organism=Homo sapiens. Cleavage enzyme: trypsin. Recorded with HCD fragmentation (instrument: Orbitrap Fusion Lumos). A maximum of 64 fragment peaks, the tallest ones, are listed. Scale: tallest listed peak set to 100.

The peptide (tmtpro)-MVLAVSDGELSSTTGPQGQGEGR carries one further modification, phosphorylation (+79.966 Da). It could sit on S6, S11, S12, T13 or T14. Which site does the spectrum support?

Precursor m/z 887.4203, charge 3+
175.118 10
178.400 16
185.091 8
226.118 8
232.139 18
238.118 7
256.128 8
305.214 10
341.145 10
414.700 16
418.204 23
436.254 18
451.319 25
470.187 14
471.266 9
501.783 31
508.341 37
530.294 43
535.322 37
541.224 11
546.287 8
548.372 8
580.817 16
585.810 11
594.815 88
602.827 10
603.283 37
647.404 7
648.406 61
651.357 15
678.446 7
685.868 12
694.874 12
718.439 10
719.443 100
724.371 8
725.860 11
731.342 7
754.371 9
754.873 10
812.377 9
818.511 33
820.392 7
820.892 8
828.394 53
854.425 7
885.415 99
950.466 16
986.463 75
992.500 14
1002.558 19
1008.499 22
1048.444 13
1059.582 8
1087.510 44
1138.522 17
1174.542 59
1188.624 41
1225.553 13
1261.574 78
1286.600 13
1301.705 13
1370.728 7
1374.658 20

The modification sits at S6, so the peptide is (tmtpro)-MVLAVS(ph)DGELSSTTGPQGQGEGR. Ion(s) y13 at 1261.574, b9 at 1286.600 and y14 at 1374.658: match for S6, no match for S11. The fragment evidence, y12 at 1174.542, y13 at 1261.574 and y14 at 1374.658, agrees with S6 but not with S12. Evidence: y11 at 1087.510, y12 at 1174.542 and y13 at 1261.574. Fits S6. Does not fit T13.

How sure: 99%
Annotation: y1 = 175.12; PQ internal = 226.12; y2 = 232.14; TGP-H2O internal = 238.12; TGP internal = 256.13; cleaved tag = 305.21; y8++ = 414.70; y4 = 418.20; b1 = 436.25; b2 = 535.32; y6 = 603.28; b3 = 648.41; b4 = 719.44; y7 = 731.34; b5 = 818.51; y8 = 828.39; y9 = 885.42; y10 = 986.46; b7-H3PO4 = 1002.56; b8-H3PO4 = 1059.58; y11 = 1087.51; y12 = 1174.54; b9-H3PO4 = 1188.62; y13 = 1261.57; b9 = 1286.60; b10-H3PO4 = 1301.71; y14 = 1374.66